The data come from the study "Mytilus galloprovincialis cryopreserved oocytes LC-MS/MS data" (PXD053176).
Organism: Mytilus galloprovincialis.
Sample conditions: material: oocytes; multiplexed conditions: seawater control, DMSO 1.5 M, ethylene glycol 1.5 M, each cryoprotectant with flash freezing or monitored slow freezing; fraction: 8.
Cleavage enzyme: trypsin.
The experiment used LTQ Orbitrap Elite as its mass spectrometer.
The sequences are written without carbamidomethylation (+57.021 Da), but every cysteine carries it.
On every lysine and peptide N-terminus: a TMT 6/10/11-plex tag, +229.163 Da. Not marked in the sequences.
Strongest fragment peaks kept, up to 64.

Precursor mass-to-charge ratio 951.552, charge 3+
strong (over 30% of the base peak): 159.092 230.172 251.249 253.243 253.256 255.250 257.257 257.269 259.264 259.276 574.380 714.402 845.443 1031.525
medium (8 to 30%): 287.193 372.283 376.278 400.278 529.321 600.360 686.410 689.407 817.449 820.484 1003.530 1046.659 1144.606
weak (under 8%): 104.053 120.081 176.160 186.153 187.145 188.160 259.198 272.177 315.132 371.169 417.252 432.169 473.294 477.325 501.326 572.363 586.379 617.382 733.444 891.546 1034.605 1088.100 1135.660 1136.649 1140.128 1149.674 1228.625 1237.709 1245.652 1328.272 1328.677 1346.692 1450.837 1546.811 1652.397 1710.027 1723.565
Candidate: GIEANMWLTTLSFIKDPTK (0.99)
Theoretical neutral mass: 2851.6126 Da
Share of listed intensity explained: 49%
Bonds covered: 15 of 18
Source protein: Vitellogenin domain-containing protein (MGAL_10B076141, A0A8B6HLJ4)
Protein positions: 405-423
Species: Mytilus galloprovincialis
Stretches of unproven order: T10-S12, F13-I14
Assigned peaks: immonium M at 104.053; immonium F at 120.081; immonium W at 159.092; whole tag at 230.172; a1 at 259.198; b1 at 287.193; internal EAN at 315.132; a2 at 372.283; y1 at 376.278; b2 at 400.278; internal NMW at 432.169; y2 at 477.325; a3 at 501.326; b3 at 529.321; a4 at 572.363; y3 at 574.380; internal IKD at 586.379; b4 at 600.360; a5 at 686.410; y4 at 689.407; b5 at 714.402; internal FIKD at 733.444; a6 at 817.449; b6 at 845.443; a7 at 1003.530; b7 at 1031.525; y5 at 1046.659; b16++ at 1140.128; b8 at 1144.606; b9-NH3 at 1228.625; b9 at 1245.652; b12 at 1546.811